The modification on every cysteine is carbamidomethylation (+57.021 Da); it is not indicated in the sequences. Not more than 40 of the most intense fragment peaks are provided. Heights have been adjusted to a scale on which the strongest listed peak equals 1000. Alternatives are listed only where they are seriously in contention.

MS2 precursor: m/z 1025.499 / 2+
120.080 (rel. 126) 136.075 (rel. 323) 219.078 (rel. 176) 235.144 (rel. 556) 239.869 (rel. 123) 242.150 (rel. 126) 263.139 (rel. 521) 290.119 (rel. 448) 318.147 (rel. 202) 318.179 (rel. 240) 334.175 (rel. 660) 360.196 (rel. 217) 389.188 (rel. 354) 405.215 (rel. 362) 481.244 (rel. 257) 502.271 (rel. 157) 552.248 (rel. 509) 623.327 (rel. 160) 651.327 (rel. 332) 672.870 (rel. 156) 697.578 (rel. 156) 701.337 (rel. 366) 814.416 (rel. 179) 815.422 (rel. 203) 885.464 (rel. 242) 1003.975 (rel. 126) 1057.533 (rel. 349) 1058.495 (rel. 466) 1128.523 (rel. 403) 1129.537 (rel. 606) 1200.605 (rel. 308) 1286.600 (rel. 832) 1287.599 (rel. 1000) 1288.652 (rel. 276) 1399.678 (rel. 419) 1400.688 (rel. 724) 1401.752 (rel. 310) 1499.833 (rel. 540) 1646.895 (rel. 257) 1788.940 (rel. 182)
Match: YVAAM(+15.99)VLSAAGDALGYYNGK (confident)
Molecular formula: C92H140N22O29S | Matched intensity: 62% | Bond coverage: 11 of 19 | From protein: ADP-ribosylhydrolase ARH1 (ADPRH, P54922) | Organism: Homo sapiens | Neutral mass: 2048.983 Da | Order taken from the database: Y1-V2, S8-A9, A10-A13, G15-Y16, N18-K20
What each peak is: 136.075 -> immonium Y, 219.078 -> internal-AM(+15.99), 235.144 -> a2, 242.150 -> internal-VAA, 263.139 -> b2, 290.119 -> internal-AAM(+15.99), 318.147 -> internal-AM(+15.99)V, 318.179 -> y3, 334.175 -> b3, 360.196 -> internal-M(+15.99)VL, 389.188 -> internal-VAAM(+15.99), 405.215 -> b4, 481.244 -> y4, 552.248 -> b5, 623.327 -> a6, 651.327 -> b6, 701.337 -> y6, 814.416 -> y7, 1128.523 -> y11, 1286.600 -> y13, 1287.599 -> y13 isotope, 1399.678 -> y14

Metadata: The sample comes from Homo sapiens. The proteins were cleaved with trypsin. Acquired with HCD fragmentation.